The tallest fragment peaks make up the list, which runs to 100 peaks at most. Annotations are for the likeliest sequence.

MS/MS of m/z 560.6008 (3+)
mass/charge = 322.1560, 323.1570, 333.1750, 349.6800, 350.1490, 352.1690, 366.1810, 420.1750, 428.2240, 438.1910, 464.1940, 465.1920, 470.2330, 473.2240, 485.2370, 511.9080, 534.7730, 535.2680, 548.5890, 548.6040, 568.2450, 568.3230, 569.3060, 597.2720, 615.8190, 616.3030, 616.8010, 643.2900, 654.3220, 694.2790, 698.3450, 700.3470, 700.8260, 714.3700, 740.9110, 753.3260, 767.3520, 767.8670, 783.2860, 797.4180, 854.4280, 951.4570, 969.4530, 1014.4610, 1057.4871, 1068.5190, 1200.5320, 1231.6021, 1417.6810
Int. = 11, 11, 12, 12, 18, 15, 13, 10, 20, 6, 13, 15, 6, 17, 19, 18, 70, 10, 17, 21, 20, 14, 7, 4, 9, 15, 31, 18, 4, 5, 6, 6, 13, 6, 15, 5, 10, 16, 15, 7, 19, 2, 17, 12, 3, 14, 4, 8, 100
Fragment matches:
333.18  y3
470.23  y4
569.31  y5
698.35  y6
349.68  y6^2
797.42  y7
854.43  y8
969.45  y9
485.24  y9^2
1068.52  y10
534.77  y10^2
1231.60  y11
616.30  y11^2
1417.68  y12
951.46  y9-18
700.35  y12-18^2
700.83  y12-17^2
322.16  int(WY-28)
350.15  int(WY)
366.18  int(EVH)
464.19  int(NWY)
616.80  y11^2 iso1
Top candidate: FNWYVDGVEVHN[+0.9840]AK via the M+1 peak
Estimated confidence: 0.75
Also possible: FN[+0.9840]WYVDGVEVHN[+0.9840]AK - 0.15
Observed mass: 1678.781 Da (M+1 peak)

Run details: Protease: trypsin. Analysis was carried out on Q Exactive.